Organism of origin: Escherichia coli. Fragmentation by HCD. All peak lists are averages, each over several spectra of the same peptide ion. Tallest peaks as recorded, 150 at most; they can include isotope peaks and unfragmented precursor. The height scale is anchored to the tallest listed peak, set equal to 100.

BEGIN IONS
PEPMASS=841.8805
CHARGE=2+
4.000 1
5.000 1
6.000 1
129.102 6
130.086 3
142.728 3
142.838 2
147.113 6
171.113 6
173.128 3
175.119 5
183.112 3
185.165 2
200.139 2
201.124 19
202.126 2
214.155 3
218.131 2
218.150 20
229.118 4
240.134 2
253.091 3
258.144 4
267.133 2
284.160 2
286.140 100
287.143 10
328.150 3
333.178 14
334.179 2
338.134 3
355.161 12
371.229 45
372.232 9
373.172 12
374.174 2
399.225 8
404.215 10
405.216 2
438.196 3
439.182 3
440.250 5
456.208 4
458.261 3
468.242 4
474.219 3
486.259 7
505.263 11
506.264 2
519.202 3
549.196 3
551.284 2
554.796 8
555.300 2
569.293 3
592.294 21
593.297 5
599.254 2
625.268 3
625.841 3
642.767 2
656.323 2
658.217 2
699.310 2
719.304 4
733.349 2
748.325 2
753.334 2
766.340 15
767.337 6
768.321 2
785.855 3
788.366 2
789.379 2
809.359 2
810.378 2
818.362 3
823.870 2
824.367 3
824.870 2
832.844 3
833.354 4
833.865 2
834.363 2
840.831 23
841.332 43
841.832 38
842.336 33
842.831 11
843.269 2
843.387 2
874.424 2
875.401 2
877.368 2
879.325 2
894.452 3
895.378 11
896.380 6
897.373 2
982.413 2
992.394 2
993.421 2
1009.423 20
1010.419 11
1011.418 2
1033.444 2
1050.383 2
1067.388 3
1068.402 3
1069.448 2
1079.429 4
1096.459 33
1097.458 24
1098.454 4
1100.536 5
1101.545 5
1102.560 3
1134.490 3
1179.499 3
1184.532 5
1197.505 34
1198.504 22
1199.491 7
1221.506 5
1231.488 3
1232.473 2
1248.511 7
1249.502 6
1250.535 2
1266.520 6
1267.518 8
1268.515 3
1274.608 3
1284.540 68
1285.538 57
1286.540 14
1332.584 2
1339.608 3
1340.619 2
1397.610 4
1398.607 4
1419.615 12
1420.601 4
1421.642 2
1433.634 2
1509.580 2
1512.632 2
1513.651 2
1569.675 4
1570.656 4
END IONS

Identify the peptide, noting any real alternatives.
IGDISTSNEM[+43.0058]STADAK
Estimated confidence: secure, 99%
Lower-ranked matches: none

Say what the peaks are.
- 147.113: y1
- 218.150: y2
- 333.178: y3
- 404.215: y4
- 505.263: y5
- 592.294: y6
- 766.340: y7
- 895.378: y8
- 1009.423: y9
- 1096.459: y10
- 1197.505: y11
- 599.254: y11^2
- 1284.540: y12
- 642.767: y12^2
- 1397.610: y13
- 699.310: y13^2
- 1512.632: y14
- 1569.675: y15
- 171.113: b2
- 286.140: b3
- 399.225: b4
- 486.259: b5
- 129.102: y1-18
- 130.086: y1-17
- 200.139: y2-18
- 201.124: y2-17
- 748.325: y7-18
- 877.368: y8-18
- 992.394: y9-17
- 1079.429: y10-17
- 1179.499: y11-18
- 1266.520: y12-18
- 1267.518: y12-17
- 468.242: b5-18
- 569.293: b6-18
- 656.323: b7-18
- 1332.584: b13-18
- 258.144: a3
- 371.229: a4
- 458.261: a5
- 229.118: int. DI
- 373.172: int. GDIS
- 202.126: y2-17 isotope
- 287.143: b3 isotope
- 334.179: y3 isotope
- 372.232: a4 isotope
- 374.174: int. GDIS isotope
- 405.216: y4 isotope
- 506.264: y5 isotope
- 593.297: y6 isotope
- 767.337: y7 isotope
- 896.380: y8 isotope
- 897.373: y8 2nd isotope
- 1010.419: y9 isotope
- 1011.418: y9 2nd isotope
- 1097.458: y10 isotope
- 1098.454: y10 2nd isotope
- 1198.504: y11 isotope
- 1199.491: y11 2nd isotope
- 1268.515: y12-17 isotope
- 1285.538: y12 isotope
- 1286.540: y12 2nd isotope
- 1398.607: y13 isotope
- 1513.651: y14 isotope
- 1570.656: y15 isotope

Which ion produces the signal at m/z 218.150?
What appears at m/z 218.150 is y2, namely the last 2 residues (AK), charge 1+.

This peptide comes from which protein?
Uncharacterized protein YahO (yahO, P75694), residues 40 to 55.

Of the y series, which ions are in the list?
y1, y2, y3, y4, y5, y6, y7, y8, y9, y10, y11, y12, y13, y14 and y15.